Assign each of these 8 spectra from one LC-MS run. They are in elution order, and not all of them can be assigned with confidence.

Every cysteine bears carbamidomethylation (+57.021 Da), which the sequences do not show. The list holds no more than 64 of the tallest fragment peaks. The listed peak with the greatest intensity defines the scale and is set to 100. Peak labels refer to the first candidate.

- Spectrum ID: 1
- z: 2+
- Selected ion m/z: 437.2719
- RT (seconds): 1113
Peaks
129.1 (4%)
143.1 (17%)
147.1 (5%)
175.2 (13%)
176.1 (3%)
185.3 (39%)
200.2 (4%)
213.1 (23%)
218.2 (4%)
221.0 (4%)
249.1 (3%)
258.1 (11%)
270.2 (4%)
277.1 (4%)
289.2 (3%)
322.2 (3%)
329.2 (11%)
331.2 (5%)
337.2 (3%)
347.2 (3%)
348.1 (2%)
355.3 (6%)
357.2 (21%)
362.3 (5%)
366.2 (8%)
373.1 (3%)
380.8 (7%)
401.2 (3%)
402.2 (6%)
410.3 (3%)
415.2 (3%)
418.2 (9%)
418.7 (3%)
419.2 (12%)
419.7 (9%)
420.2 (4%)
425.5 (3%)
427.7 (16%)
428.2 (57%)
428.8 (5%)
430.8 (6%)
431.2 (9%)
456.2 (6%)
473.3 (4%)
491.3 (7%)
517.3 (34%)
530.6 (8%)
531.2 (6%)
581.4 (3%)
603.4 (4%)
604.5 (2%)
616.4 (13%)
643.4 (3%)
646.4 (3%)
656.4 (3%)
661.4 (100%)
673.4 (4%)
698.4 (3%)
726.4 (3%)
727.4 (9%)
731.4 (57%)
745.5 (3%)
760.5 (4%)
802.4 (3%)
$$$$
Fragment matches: 147.1 (y1); 362.3 (y3); 491.3 (y4); 661.4 (y6); 760.5 (y7); 213.1 (b2); 270.2 (b3); 727.4 (b7); 129.1 (y1-H2O); 258.1 (y2-NH3); 473.3 (y4-H2O); 643.4 (y6-H2O); 581.4 (b6-H2O); 185.3 (a2); 428.2 (prec-H2O(2+))
Interpretation: LVGLESKK
Match probability: 0.95
Precursor mass error: -4.4 ppm

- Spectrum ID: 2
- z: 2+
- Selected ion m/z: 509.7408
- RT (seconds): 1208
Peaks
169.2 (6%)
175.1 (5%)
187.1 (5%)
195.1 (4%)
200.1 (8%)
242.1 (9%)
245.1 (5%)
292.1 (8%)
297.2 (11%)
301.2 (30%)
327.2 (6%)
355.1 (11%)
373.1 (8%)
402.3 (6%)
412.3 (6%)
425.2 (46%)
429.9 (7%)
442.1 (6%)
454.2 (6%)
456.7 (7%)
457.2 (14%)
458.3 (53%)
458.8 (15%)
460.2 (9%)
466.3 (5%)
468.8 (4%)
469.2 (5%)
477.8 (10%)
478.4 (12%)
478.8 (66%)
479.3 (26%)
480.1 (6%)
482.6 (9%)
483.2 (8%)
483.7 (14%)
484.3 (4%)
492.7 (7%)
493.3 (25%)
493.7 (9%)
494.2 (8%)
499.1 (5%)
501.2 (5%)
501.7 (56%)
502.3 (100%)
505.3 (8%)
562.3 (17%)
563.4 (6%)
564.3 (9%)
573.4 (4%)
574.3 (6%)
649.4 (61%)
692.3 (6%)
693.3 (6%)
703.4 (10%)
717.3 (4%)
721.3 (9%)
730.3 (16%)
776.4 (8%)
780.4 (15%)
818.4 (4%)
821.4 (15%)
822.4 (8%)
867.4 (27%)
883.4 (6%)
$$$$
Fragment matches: none made
Interpretation: not identified

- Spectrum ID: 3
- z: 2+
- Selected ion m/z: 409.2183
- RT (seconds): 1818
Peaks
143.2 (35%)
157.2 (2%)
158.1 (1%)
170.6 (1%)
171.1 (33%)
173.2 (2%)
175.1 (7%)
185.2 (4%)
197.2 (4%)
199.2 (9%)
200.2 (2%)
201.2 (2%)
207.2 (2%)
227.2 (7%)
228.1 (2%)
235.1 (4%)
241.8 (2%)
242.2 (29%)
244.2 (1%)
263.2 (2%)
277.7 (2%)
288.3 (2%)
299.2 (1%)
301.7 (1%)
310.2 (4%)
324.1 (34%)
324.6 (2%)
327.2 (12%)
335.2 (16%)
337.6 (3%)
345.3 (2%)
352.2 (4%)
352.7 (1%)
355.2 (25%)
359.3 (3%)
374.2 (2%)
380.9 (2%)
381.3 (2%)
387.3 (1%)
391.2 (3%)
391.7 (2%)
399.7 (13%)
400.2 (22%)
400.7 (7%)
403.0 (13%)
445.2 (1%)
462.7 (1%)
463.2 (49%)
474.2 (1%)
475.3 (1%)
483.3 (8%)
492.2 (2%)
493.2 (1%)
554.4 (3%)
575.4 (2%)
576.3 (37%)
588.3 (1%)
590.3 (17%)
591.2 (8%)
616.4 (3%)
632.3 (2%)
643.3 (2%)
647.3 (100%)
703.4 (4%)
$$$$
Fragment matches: 175.1 (y1); 335.2 (y2); 463.2 (y3); 576.3 (y4); 647.3 (y5); 324.1 (y5(2+)); 171.1 (b2); 242.2 (b3); 355.2 (b4); 483.3 (b5); 157.2 (y1-H2O); 143.2 (a2); 327.2 (a4); 400.2 (prec-H2O(2+))
Interpretation: GIALQCR
Match probability: 0.95
Precursor mass error: -6.8 ppm

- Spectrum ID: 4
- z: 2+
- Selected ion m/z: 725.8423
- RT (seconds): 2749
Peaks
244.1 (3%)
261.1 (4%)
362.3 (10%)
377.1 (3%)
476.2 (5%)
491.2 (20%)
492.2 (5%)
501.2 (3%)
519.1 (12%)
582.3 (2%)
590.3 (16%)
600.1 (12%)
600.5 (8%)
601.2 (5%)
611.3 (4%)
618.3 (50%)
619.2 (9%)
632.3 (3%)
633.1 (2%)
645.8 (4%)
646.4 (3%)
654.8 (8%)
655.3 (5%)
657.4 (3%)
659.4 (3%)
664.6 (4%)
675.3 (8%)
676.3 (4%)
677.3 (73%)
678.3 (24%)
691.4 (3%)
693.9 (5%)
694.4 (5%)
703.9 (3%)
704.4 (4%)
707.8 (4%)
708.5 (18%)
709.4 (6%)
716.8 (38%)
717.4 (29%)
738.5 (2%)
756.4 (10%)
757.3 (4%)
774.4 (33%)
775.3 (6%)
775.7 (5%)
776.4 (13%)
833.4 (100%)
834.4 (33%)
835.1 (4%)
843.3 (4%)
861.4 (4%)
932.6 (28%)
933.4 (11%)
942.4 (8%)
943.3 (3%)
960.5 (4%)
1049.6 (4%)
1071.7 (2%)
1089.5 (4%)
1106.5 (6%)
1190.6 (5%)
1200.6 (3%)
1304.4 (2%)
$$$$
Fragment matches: 261.1 (y3); 519.1 (y5); 618.3 (y6); 717.4 (y7); 774.4 (y8); 582.3 (y11(2+)); 677.3 (b6); 833.4 (b8); 932.6 (b9); 1190.6 (b11); 244.1 (y3-NH3); 501.2 (y5-H2O); 756.4 (y8-H2O); 716.8 (prec-H2O(2+)); 619.2 (y6+i); 678.3 (b6+i); 757.3 (y8-H2O+i); 775.3 (y8+i); 834.4 (b8+i); 933.4 (b9+i)
Interpretation: DATKM(ox)NGVVEEGGK
Match probability: 0.95
Precursor mass error: -4.8 ppm

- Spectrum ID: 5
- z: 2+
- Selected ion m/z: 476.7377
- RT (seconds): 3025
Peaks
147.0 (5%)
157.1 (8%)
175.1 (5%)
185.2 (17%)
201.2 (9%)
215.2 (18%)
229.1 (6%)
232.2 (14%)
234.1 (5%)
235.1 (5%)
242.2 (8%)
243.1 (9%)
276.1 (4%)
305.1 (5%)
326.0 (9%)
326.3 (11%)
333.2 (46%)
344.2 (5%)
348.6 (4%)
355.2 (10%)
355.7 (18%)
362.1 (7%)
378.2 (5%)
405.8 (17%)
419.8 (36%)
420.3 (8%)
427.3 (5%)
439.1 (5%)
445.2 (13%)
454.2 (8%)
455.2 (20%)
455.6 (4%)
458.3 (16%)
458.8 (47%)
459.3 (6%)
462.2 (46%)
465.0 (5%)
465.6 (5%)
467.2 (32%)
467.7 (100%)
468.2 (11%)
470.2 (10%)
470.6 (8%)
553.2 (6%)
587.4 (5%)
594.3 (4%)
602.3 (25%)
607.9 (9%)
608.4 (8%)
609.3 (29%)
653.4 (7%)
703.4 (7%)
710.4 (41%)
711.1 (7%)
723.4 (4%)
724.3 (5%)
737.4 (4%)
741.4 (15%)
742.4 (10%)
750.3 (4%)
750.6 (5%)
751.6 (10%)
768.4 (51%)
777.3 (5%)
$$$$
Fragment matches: 175.1 (y1); 232.2 (y2); 333.2 (y3); 462.2 (y4); 609.3 (y5); 710.4 (y6); 355.7 (y6(2+)); 243.1 (b2); 344.2 (b3); 157.1 (y1-H2O); 445.2 (y4-NH3); 602.3 (b5-H2O); 703.4 (b6-H2O); 215.2 (a2 or y2-NH3); 467.7 (prec-H2O(2+))
Interpretation: ELTFETGR
Match probability: 0.95
Precursor mass error: -5.6 ppm

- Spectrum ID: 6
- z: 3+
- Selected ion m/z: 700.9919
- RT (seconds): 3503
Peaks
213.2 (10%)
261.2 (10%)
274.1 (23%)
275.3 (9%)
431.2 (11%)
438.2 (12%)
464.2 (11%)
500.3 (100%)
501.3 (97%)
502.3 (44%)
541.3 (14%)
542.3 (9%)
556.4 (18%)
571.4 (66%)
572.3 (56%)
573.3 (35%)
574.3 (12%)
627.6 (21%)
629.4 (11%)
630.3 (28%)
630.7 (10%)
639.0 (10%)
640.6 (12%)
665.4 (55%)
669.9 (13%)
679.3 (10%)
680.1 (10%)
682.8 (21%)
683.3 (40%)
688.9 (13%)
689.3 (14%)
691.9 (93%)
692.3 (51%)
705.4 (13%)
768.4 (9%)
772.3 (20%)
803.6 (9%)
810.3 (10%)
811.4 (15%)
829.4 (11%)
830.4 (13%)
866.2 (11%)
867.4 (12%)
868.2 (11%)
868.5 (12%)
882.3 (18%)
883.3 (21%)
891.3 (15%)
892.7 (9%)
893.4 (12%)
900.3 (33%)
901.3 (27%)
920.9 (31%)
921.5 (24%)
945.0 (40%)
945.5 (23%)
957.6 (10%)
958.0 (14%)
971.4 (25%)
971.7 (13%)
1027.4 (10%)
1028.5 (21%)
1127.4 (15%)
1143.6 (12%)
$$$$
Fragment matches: none made
Interpretation: none found

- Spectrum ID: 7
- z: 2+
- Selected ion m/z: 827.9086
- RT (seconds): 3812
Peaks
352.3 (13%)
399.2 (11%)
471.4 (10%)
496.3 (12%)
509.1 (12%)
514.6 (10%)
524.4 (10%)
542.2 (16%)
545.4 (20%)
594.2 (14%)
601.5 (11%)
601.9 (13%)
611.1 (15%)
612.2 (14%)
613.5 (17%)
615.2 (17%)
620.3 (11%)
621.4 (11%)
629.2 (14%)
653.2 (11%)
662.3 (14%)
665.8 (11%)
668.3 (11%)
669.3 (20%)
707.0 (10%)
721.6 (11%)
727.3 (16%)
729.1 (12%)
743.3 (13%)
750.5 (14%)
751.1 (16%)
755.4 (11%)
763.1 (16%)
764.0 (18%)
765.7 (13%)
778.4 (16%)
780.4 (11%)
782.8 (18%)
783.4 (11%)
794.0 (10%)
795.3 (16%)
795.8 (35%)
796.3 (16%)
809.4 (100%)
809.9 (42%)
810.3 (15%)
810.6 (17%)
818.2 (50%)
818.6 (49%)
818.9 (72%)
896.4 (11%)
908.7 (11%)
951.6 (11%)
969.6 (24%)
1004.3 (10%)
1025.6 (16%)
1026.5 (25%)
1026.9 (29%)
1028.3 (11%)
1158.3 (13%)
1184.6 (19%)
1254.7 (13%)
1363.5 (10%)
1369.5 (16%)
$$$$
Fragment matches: 471.4 (y4); 542.2 (y5); 613.5 (y6); 969.6 (y10); 1026.5 (y11); 629.2 (b6); 783.4 (b8); 1184.6 (b13); 524.4 (y5-H2O); 951.6 (y10-H2O); 668.3 (b7-H2O); 669.3 (b7-NH3); 1025.6 (b11-NH3); 818.9 (prec-H2O(2+))
Interpretation: NSGPSWGPASTAAPQVK
Match probability: 0.90
Precursor mass error: -5.1 ppm

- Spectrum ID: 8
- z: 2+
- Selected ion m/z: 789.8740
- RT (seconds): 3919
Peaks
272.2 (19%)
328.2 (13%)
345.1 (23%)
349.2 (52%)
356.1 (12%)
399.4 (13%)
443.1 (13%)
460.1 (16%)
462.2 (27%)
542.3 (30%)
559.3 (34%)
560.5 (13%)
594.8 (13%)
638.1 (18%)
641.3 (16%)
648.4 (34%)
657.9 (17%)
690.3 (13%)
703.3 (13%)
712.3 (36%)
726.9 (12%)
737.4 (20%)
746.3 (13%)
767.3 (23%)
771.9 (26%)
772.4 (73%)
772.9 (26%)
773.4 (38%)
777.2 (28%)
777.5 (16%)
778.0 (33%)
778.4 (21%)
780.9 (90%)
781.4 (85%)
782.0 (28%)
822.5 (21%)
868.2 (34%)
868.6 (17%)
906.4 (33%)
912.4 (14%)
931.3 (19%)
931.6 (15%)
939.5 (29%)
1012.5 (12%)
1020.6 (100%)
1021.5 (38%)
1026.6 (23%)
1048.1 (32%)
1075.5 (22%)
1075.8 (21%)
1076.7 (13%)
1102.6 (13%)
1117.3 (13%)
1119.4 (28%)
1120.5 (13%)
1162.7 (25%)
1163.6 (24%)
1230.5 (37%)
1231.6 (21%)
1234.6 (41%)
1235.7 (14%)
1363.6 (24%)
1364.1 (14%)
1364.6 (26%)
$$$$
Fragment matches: none made
Interpretation: unidentified

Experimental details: The analysed material came from Prymnesium parvum. Experimental condition: strain: 12B1; material: lyophilized cell pellet; extract: tryptic peptides (urea/SDS lysate). Proteins were subjected to digestion with trypsin. Acquired on Orbitrap Fusion with CID. Fragment masses are of low resolution, good to about 0.5 m/z.